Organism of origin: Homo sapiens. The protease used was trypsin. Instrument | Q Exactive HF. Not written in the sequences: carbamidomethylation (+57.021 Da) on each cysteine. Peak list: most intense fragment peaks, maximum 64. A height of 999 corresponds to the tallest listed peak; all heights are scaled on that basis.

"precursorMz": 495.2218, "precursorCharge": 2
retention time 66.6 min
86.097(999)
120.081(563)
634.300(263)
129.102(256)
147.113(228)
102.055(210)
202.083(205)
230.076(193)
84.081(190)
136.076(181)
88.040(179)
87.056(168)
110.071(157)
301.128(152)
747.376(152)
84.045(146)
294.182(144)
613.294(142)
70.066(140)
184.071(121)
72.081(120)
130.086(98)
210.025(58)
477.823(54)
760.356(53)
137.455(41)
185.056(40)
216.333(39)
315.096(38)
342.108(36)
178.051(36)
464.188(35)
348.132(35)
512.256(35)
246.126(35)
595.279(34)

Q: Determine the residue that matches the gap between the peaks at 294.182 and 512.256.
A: The gap equals 218.074 and corresponds to tryptophan (W) with dioxidation, which has a residue mass of 218.069.

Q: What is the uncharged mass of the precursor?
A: Taking the proton mass 1.00728 off the m/z and then multiplying by 2 gives 988.429 Da.

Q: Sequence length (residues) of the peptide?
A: A total of 7 residues.

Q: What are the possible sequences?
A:
1. NDFTW(+31.99)FK: 90%

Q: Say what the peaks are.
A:
m/z 147.113: y1
m/z 294.182: y2
m/z 512.256: y3
m/z 613.294: y4
m/z 760.356: y5
m/z 230.076: b2
m/z 129.102: y1-H2O
m/z 130.086: y1-NH3
m/z 595.279: y4-H2O
m/z 87.056: a1
m/z 202.083: a2
m/z 84.081: imm. K-NH3
m/z 88.040: imm. D
m/z 120.081: imm. F

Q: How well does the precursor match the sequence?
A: Referenced to the computed m/z of 495.2218, the error is 0.0 ppm.

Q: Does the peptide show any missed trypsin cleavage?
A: Zero missed sites.

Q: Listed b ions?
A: b2.

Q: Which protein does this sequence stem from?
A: Complement factor H (CFH, P08603), residues 521 to 527.